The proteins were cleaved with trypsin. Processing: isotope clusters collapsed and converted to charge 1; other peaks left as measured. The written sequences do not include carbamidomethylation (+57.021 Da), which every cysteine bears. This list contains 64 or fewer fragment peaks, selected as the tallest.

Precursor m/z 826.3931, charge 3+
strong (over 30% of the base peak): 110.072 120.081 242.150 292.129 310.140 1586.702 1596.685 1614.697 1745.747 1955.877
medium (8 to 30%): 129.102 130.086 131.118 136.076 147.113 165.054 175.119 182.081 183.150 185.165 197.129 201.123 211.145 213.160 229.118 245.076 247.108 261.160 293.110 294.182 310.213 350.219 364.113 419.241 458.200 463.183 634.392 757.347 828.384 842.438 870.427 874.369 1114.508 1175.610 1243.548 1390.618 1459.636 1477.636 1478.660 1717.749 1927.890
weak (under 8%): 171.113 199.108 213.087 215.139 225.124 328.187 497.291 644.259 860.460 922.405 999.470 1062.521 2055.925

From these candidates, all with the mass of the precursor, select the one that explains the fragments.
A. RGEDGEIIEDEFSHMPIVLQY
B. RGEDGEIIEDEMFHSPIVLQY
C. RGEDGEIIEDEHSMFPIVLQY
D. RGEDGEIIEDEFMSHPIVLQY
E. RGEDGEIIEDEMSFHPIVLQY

Select A (RGEDGEIIEDEFSHMPIVLQY).

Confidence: 0.99
Peaks accounted for: y1 (182.081), y2 (310.140), b4 (458.200), b6 (644.259), b7 (757.347), b8 (870.427), b9 (999.470), b10 (1114.508), b11 (1243.548), b12 (1390.618), b13 (1477.636), b14 (1614.697), b15 (1745.747), b17 (1955.877), y2-H2O (292.129), y2-NH3 (293.110), b13-H2O (1459.636), b14-H2O (1596.685), a8 (842.438), a14 (1586.702), a15 (1717.749), a17 (1927.890), int PI-CO (183.150), int IV-CO (185.165), int PI (211.145), int IV (213.160), int LQ (242.150), int ED (245.076), int PIV (310.213), imm H (110.072), imm F (120.081), imm Y (136.076)